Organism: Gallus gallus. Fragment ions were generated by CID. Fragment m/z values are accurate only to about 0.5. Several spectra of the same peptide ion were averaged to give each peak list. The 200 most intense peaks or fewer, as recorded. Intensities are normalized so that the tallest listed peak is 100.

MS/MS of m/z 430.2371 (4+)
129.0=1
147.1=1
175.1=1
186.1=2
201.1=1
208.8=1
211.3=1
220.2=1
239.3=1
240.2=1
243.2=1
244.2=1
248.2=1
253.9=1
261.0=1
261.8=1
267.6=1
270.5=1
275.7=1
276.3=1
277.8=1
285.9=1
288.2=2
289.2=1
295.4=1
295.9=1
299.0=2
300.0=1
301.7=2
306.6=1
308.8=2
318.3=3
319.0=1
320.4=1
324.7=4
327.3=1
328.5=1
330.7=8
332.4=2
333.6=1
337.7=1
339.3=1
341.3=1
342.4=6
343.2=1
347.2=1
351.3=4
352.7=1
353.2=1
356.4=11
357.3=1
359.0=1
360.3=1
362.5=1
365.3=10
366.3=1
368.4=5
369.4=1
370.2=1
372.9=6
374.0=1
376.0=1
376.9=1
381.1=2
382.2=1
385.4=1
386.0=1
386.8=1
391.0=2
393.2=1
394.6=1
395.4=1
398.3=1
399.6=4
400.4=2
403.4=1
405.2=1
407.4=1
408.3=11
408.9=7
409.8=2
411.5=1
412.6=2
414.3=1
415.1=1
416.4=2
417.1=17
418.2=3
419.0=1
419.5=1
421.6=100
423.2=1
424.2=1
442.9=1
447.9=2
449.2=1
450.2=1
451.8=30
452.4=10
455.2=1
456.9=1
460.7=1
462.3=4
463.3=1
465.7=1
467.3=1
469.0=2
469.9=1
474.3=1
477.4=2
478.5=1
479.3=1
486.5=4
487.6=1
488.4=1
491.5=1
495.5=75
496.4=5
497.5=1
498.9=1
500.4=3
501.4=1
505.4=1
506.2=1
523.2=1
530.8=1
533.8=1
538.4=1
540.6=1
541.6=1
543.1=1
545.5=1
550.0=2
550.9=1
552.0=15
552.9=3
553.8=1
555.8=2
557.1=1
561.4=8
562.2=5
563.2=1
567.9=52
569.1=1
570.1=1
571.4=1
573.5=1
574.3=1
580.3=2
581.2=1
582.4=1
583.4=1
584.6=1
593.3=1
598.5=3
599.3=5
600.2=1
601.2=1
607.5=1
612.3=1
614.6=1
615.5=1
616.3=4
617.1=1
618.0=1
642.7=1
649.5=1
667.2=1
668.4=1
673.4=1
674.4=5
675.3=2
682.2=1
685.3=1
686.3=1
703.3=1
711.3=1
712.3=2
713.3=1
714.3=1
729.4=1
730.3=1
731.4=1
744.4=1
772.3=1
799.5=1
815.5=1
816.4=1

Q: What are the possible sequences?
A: QKVMELSSAAQEKIR (prob. 0.99)

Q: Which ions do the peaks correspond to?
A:
* 495.5 = y9++
* 451.8 = y8++
* 552.0 = y10++
* 408.3 = y7++
* 356.4 = b3 or b6-H2O++
* 365.3 = b6++
* 452.4 = b8++
* 330.7 = y9+++
* 372.9 = y6++
* 599.3 = b5-NH3
* 712.3 = b6-NH3
* 288.2 = y2
* 600.2 = b5-NH3 iso1
* 713.3 = b6-NH3 iso1

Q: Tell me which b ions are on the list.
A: b6 and b8.

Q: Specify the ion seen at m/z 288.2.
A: The ion at m/z 288.2 is y2, corresponding to the last 2 residues (IR), charge 1+.

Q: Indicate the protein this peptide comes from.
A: Apolipoprotein B (APOB, P11682), residues 261 to 275.

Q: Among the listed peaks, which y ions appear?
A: y2, y6, y7, y8, y9 and y10.